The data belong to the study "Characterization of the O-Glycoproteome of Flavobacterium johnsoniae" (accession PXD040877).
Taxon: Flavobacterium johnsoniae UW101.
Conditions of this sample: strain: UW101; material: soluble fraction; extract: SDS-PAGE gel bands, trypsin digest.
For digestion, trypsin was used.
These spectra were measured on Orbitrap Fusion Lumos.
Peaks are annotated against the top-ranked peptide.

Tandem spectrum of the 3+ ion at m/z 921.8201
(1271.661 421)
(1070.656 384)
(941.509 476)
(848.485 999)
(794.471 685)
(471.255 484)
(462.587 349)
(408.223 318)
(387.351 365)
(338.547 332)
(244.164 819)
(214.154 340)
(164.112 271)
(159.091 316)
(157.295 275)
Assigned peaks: y7+ = 848.49 | b5+ = 471.26 | b8+ +LPI = 794.47 | b9+ +M[+15.9949] = 941.51
Matches:
  N[+0.9840]GGIKLPIM[+15.9949]VLNPESTSFPSIIQYK, low, 55%
  something else, low, 45%
Observed mass: 2762.438 Da